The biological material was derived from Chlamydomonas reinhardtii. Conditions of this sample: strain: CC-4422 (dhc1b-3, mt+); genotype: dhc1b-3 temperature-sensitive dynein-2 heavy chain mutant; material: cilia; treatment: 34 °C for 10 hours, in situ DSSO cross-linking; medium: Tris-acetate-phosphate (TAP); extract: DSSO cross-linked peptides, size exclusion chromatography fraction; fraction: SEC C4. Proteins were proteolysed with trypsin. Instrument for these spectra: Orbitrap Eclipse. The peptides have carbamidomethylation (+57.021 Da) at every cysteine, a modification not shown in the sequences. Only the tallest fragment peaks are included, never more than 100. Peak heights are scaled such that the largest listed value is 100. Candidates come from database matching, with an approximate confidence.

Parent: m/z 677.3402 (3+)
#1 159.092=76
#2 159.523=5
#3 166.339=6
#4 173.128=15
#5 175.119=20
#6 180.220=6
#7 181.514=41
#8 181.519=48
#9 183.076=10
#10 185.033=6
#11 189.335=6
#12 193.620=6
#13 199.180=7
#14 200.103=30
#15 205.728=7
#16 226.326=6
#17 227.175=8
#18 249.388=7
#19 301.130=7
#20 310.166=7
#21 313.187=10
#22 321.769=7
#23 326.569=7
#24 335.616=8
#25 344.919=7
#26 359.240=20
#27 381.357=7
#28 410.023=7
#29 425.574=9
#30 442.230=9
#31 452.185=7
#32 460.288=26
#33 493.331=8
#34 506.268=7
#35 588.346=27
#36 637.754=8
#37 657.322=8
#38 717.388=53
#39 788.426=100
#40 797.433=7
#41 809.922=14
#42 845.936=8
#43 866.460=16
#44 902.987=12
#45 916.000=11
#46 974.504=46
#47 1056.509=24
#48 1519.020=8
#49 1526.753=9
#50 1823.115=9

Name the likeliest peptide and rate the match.
AQIEQSVNWWAEQTAIR
Confidence in the match: high, 99%

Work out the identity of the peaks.
159.092 is imm W | 175.119 is y1 | 183.076 is b2-NH3 | 200.103 is b2 | 301.130 is internal-NW | 313.187 is b3 | 359.240 is y3 | 442.230 is b4 | 460.288 is y4 | 588.346 is y5 | 657.322 is b6 | 717.388 is y6 | 788.426 is y7 | 974.504 is y8 | 1056.509 is b9

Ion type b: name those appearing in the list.
b2, b3, b4, b6 and b9.

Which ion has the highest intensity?
The signal at m/z 788.426 corresponds to y7, namely the last 7 residues (AEQTAIR), charge 1+.